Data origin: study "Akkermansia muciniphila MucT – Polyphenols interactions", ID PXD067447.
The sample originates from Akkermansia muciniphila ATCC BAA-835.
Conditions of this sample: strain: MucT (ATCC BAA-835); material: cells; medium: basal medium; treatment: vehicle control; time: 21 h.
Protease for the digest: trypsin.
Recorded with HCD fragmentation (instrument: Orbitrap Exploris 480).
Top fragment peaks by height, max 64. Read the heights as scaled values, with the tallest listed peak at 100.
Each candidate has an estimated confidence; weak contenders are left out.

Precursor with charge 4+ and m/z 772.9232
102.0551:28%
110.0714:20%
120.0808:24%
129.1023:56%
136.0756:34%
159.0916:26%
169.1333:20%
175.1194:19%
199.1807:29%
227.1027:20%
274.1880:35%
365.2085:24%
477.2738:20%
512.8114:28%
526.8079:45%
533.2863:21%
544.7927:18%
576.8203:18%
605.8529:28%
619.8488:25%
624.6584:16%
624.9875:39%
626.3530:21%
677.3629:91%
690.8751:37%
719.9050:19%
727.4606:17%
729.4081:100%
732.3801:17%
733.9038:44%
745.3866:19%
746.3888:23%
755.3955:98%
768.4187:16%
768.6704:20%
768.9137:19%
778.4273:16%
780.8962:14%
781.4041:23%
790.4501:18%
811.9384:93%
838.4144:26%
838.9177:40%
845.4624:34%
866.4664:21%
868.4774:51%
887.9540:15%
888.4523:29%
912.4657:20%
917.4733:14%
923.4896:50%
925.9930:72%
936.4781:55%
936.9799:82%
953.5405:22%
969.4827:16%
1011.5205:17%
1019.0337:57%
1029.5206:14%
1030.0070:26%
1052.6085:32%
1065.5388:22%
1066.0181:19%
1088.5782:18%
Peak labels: 729.4081 is y_6; 755.3955 is y_13++; 811.9384 is y_14++; 677.3629 is b_11++; 925.9930 is y_16++; 1019.0337 is y_17++; 868.4774 is y_15++; 923.4896 is y_8; 526.8079 is b_9++; 733.9038 is b_12++; 690.8751 is y_12++; 1052.6085 is b_9; 199.1807 is a_2; 102.0551 is immonium E; 159.0916 is immonium W; 619.8488 is b_10++; 365.2085 is y_6++; 746.3888 is y_13-H2O++; 953.5405 is b_8; 533.2863 is y_4; 866.4664 is y_7; 626.3530 is y_11++; 110.0714 is immonium H; 477.2738 is b_8++; 227.1027 is internal PE; 768.6704 is precursor-NH3++++; 175.1194 is y_1; 790.4501 is b_13++; 576.8203 is y_10++; 768.4187 is precursor-H2O++++; 917.4733 is y_16-NH3++
Putative peptide: LIDRKTPEVWDILEEVTKGHPVMLNR
Probability correct: 99%
Calculated mass: 3087.6539 Da | Precursor mass error: +3.2 ppm | Organism: Akkermansia muciniphila | Neutral mass: 3087.664 Da | Stretches of unproven order: L1-E8, T17-K18, P21-V22, M23-N25